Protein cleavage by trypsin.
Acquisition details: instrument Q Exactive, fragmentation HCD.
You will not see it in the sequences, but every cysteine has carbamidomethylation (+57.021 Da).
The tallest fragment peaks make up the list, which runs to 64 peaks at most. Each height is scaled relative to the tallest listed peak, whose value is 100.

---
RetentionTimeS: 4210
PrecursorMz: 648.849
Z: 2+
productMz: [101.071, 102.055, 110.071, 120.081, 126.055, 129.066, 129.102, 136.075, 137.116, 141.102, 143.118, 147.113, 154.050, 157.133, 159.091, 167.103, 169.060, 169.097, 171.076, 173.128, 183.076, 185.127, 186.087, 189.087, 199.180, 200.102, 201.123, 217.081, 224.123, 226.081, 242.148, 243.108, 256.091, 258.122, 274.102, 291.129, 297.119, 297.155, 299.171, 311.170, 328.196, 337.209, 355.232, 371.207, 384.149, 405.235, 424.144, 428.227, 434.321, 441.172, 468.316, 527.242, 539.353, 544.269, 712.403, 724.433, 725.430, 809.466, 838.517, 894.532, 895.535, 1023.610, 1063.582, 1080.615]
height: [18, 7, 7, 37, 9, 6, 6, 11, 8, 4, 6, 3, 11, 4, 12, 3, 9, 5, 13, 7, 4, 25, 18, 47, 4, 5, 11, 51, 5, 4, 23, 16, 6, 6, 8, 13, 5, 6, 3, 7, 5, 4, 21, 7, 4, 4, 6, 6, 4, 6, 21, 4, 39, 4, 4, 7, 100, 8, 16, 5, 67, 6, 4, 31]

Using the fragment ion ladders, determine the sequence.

Taking the precursor at m/z 648.849 with its charge of 2+, we get a neutral mass of 1295.683 Da.

y ladder as read from the C-terminus, with water plus a proton (19.018) as the base:
y1 185.127: +166.109 = R(+10.01)
y2 242.148: +57.021 = G
y3 355.232: +113.084 = L/I
y4 468.316: +113.084 = L/I
y5 539.353: +71.037 = A
y6 725.430: +186.077 = W
y7 838.517: +113.087 = L/I
y8 895.535: +57.018 = G
y10 1080.615: +185.080 = a gap that could be A + N, or G + Q
Step from the last y ion to MH+: 216.08 = a gap that could be D + T, or E + S

Here is the b series, read from the N-terminus and starting from a proton (1.007):
b2 217.081: +216.074 = a gap that could be D + T, or E + S
b3 274.102: +57.021 = G

Across the two ladders, b 274.102 to the complement of y 895.535: 128.06 = Q

These singly charged ions give only part of the sequence: [216.074 Da]GQGLWALLGR(+10). L is written for L/I.

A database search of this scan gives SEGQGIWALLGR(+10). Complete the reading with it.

216.074: SE, 216.075 by calculation
The whole peptide comes to 1295.686 Da, against 1295.683 measured.

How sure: 99%
Assigned peaks: 185.127 y1, 242.148 y2, 355.232 y3, 468.316 y4, 539.353 y5, 725.430 y6, 838.517 y7, 895.535 y8, 1080.615 y10, 217.081 b2, 274.102 b3, 1063.582 y10-NH3, 256.091 b3-H2O, 384.149 b4-H2O, 441.172 b5-H2O, 189.087 a2, 186.087 GQ internal, 243.108 GQG internal, 258.122 WA internal, 299.171 QGI internal, 371.207 IWA internal, 428.227 GIWA internal, 101.071 Q immonium, 102.055 E immonium, 159.091 W immonium